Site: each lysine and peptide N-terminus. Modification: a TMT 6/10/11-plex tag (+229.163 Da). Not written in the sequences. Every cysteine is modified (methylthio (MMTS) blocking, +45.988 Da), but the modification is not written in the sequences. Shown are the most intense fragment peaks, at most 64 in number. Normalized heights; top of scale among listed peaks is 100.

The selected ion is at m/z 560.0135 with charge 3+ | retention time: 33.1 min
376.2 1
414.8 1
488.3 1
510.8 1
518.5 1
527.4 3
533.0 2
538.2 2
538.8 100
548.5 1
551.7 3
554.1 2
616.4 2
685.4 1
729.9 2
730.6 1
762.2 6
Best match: KLQM(ox)GQAAK 0.90
Theoretical neutral mass: 1677.0216 Da | Mass error: -1.7 ppm | Explained intensity: 3% | Organism: Homo sapiens | Precursor neutral mass: 1677.019 Da | Order not shown by the fragments: K1-A7, A8-K9
Marked peaks: [(554.1, "p-H2O³⁺"), (616.4, "b7²⁺")]

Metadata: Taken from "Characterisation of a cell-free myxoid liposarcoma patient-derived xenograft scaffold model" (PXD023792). The sample was sourced from Homo sapiens. Sample details: material: decellularised tumour scaffold; clinical group: myxoid liposarcoma. Digestion of the proteins employed trypsin. MS2 spectra: CID, acquired on Orbitrap Fusion. Fragment tolerance: 0.5 m/z.